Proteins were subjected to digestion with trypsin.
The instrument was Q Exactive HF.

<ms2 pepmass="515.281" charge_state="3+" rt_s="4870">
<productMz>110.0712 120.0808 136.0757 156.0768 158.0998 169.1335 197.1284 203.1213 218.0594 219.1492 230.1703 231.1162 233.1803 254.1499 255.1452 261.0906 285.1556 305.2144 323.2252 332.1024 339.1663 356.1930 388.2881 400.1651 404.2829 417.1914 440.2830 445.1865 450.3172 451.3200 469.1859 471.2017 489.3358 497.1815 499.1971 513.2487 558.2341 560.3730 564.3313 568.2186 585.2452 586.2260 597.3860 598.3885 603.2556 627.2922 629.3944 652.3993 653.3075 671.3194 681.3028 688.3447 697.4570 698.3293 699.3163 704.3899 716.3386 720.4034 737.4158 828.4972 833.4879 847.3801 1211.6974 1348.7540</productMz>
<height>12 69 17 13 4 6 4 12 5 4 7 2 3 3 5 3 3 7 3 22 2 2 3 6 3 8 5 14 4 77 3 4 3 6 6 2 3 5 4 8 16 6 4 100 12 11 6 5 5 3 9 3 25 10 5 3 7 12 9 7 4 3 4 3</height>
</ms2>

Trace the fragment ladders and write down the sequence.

Precursor: m/z 515.281; charge: 3+; neutral mass: 1542.821 Da.

y ions: C-terminus first, starting mass water plus a proton (19.018):
y1 451.3200: +432.3022 = K(+304.21)
y2 598.3885: +147.0685 = F
y3 697.4570: +99.0685 = V
y4 828.4972: +131.0402 = M
Remaining mass between the last y ion and MH+: 715.33 = a stretch of undetermined residues

Reading the b ions from the N-terminus, with a proton (1.007) as the start:
b2 218.0594: +217.0521 = tentatively C(+57.02) + G, order unknown
b3 332.1024: +114.0430 = N
b4 445.1865: +113.0841 = L/I
b6 603.2556: +158.0691 = tentatively A + S, or G + T, order unknown
b7 716.3386: +113.0830 = L/I
b8 847.3801: +131.0415 = M
What remains between the final b ion and the whole peptide (MH+, less water)? 678.44 = a stretch of undetermined residues

Result: [217.0521]NL[158.0691]LMVFK[TMTpro], incomplete where a mass is shown. L = Leu or Ile.

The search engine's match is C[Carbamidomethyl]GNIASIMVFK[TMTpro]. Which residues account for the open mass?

217.0521 Da is C[Carbamidomethyl]G, whose residues add up to 217.052.
158.0691 Da is AS, whose residues add up to 158.069.
Total: 1542.822 Da calculated, 1542.821 Da from the precursor.

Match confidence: 99%
Marked peaks:
mz,ion
451.3200,y1 +K[TMTpro]
598.3885,y2 +F
697.4570,y3 +V
828.4972,y4 +M
218.0594,b2 +C[Carbamidomethyl]G
332.1024,b3 +N
445.1865,b4 +I
603.2556,b6 +AS
716.3386,b7 +I
847.3801,b8 +M
499.1971,b5-17
585.2452,b6-18
586.2260,b6-17
698.3293,b7-18
699.3163,b7-17
417.1914,a4
688.3447,a7
203.1213,MV-28 internal
231.1162,MV internal
285.1556,GNI internal
356.1930,GNIA internal
120.0808,immonium F
305.2144,whole tag